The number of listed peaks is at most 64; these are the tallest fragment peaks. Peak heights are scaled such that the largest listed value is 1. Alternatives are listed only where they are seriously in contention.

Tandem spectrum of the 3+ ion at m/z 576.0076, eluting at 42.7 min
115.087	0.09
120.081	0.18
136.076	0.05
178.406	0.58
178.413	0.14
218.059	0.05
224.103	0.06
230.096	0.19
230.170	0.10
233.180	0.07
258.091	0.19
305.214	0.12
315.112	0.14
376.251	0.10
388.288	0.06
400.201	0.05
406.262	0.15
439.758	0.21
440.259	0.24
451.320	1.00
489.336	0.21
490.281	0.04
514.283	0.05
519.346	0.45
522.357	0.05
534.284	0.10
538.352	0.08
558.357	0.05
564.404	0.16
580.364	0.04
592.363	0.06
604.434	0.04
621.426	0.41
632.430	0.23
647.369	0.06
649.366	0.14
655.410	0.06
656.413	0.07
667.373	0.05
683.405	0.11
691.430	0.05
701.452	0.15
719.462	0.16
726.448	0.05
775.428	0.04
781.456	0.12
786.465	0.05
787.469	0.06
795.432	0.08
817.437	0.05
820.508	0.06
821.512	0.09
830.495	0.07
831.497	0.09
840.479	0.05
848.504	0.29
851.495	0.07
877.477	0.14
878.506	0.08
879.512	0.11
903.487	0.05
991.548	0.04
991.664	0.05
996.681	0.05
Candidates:
1. (+304.21)-TLISEPC(+57.02)GIK(+304.21) - very strong, 99%
Mods: a TMTpro tag on the N-terminus, carbamidomethylation on C7 and a TMTpro tag on K10
Monoisotopic mass: 1724.9992 Da
Share of listed intensity explained: 55%
Bond coverage: 9 of 9
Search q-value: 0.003
Source protein: Protein arginine N-methyltransferase 3 (PRMT3, O60678)
Protein positions: 411-420
Residues the ladder does not order: none
Fragment ions: 451.320 is y1, 564.404 is y2, 621.426 is y3, 781.456 is y4, 878.506 is y5, 439.758 is y5++, 406.262 is b1, 519.346 is b2, 632.430 is b3, 719.462 is b4, 848.504 is b5, 701.452 is b4-H2O, 830.495 is b5-H2O, 604.434 is a3, 820.508 is a5, 218.059 is internal-C(+57.02)G, 230.096 is internal-PC(+57.02)-CO, 258.091 is internal-PC(+57.02), 315.112 is internal-PC(+57.02)G, 305.214 is intact tag, 440.259 is y5++ M+1

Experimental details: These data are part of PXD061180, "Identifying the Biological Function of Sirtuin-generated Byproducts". Sample species: Homo sapiens. HCT116 NP-40 lysates treated 30 min with 1 mM metabolite or water, heated 48-58 °C, soluble fraction pooled, SP3 trypsin/LysC digestion, TMTpro labelling, basic RP fractionation (12 fractions), nanoLC-MS/MS on Orbitrap Fusion Lumos, HCD MS2. The sample: strain: HCT116; material: cell lysate; extract: soluble fraction after 48-58 °C heat gradient; multiplexed treatments: water control, O-acetyl-ADP-ribose, ADP-ribose, nicotinamide, NAD, AMP (1 mM each). The enzyme used for digestion was trypsin. Mass spectrometer Orbitrap Fusion Lumos, fragmentation HCD.